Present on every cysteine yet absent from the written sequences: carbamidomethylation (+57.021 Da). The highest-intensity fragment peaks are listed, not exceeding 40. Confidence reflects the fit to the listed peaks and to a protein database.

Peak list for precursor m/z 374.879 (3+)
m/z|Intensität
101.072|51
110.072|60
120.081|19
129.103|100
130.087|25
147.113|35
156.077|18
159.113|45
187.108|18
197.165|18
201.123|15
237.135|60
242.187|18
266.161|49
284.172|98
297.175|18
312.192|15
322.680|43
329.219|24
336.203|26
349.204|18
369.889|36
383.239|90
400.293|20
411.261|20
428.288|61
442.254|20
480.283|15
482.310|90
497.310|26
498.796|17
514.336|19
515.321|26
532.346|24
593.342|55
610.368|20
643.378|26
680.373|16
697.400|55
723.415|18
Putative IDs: none found
Measured neutral mass: 1121.615 Da

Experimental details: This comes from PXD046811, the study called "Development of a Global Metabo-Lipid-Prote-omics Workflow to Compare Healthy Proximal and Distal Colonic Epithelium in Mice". Taxonomy: Mus musculus. Sample conditions: genotype: wild type; health: healthy. Enzyme used for proteolysis: trypsin. Fragmentation by HCD; spectra measured on Q Exactive HF-X.